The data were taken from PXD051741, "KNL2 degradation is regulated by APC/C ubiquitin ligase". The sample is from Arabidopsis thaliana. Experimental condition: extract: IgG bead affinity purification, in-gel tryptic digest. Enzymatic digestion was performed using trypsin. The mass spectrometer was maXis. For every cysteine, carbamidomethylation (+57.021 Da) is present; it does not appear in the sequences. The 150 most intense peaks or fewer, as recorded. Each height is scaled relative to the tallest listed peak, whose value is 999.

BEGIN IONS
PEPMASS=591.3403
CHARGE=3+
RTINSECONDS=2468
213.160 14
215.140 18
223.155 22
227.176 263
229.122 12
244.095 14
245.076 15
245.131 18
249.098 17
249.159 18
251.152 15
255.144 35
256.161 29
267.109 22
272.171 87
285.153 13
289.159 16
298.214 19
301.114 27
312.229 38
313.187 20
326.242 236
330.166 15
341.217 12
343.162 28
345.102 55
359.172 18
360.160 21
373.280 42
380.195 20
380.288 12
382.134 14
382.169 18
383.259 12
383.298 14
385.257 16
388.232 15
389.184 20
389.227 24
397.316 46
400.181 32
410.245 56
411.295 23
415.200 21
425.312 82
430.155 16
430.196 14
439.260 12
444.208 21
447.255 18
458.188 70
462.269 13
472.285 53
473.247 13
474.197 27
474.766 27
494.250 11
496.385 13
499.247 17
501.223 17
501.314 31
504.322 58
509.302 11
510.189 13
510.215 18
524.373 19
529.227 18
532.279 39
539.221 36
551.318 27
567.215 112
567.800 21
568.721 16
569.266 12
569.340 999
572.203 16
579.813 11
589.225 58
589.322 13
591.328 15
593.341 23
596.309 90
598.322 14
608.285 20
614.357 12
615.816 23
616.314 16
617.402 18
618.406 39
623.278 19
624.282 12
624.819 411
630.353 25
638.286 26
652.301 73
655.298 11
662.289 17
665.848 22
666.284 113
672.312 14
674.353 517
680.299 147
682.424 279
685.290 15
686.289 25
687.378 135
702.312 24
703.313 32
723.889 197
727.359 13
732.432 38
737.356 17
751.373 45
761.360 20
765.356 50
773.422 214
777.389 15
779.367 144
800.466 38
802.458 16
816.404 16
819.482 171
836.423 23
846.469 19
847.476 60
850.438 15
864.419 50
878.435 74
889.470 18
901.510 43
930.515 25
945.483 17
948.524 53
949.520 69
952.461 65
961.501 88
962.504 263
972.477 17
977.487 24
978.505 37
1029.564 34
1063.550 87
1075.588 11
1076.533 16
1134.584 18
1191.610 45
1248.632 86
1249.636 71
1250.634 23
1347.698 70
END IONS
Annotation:
- y2+ +PR, 272.17
- y3+ +L, 385.26
- y4+ +S, 472.29
- y5+ +P, 569.34
- y6+ +L, 682.42
- y7+ +H, 819.48
- y7++, 410.25
- y8+ +E, 948.52
- y8++, 474.77
- y9+ +D, 1063.55
- y9++, 532.28
- y10+ +A, 1134.58
- y10++, 567.80
- y11+ +G, 1191.61
- y11++, 596.31
- y12+ +G, 1248.63
- y12++, 624.82
- y13+ +V, 1347.70
- y13++, 674.35
- y14++ +V, 723.89
- y15++ +V, 773.42
- b2+ +LI, 227.18
- b3+ +V, 326.24
- b4+ +V, 425.31
- y2-NH3+, 255.14
- y7-NH3+, 802.46
- y8-H2O+, 930.52
- y12-H2O++, 615.82
- a4+, 397.32
- internal-IV, 213.16
- internal-HL-CO, 223.16
- internal-GAD, 244.10
- internal-DE, 245.08
- internal-EH-H2O, 249.10
- internal-HL, 251.15
- internal-EH, 267.11
- internal-VGGA, 285.15
- internal-VVV, 298.21
- internal-GGAD, 301.11
- internal-IVV, 312.23
- internal-VVGG, 313.19
- internal-EHL, 380.20
- internal-DEH, 382.13
- internal-IVVV, 411.30
- y12-H2O++ 13C, 616.31
- y12+ 13C, 1249.64
- y12+ 13C2, 1250.63
Possible sequences: {"LIVVVGGADEHLPSLPR": "confident"}
Mods: none
Formula: C80H134N22O23
Calculated mass: 1770.9992 Da
Precursor mass error: -0.1 ppm
Share of listed intensity explained: 58%
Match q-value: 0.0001
Neutral mass: 1770.999 Da
Residues whose order the peaks leave open: P16-R17